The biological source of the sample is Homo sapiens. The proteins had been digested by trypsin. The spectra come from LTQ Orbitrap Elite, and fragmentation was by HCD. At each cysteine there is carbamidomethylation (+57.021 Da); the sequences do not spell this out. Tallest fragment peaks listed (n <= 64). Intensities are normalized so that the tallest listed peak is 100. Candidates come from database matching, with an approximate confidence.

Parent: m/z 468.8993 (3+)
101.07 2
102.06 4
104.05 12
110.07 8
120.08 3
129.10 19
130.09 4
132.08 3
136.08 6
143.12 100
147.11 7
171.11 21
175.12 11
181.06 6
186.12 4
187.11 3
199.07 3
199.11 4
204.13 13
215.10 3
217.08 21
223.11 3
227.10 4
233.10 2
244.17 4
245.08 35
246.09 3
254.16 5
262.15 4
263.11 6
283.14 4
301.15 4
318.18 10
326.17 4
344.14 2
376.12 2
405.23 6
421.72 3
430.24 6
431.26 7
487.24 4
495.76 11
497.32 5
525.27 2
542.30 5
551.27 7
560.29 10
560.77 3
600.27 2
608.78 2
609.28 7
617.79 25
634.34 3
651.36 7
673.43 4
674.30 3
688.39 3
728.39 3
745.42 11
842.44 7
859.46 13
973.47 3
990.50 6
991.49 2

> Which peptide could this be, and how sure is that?
1. AVDEMNGKELNGK: very strong

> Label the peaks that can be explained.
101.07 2 none
102.06 4 Imm-E
104.05 12 Imm-M
110.07 8 none
120.08 3 none
129.10 19 y1-H2O
130.09 4 y1-NH3
132.08 3 none
136.08 6 none
143.12 100 a2
147.11 7 y1
171.11 21 b2
175.12 11 none
181.06 6 none
186.12 4 y2-H2O
187.11 3 y2-NH3
199.07 3 none
199.11 4 none
204.13 13 y2
215.10 3 int. VD
217.08 21 int. DE-CO
223.11 3 none
227.10 4 none
233.10 2 none
244.17 4 none
245.08 35 int. DE
246.09 3 none
254.16 5 none
262.15 4 none
263.11 6 none
283.14 4 none
301.15 4 y3-NH3
318.18 10 y3
326.17 4 none
344.14 2 int. VDE
376.12 2 int. DEM
405.23 6 none
421.72 3 y8-NH3++
430.24 6 y8++
431.26 7 y4
487.24 4 y9-NH3++
495.76 11 y9++
497.32 5 none
525.27 2 none
542.30 5 y5-H2O
551.27 7 y10-H2O++
560.29 10 none
560.77 3 none
600.27 2 none
608.78 2 y11-H2O++
609.28 7 y11-NH3++
617.79 25 y11++
634.34 3 none
651.36 7 none
673.43 4 none
674.30 3 none
688.39 3 none
728.39 3 y7-NH3
745.42 11 y7
842.44 7 y8-NH3
859.46 13 y8
973.47 3 none
990.50 6 y9
991.49 2 none

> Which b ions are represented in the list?
b2.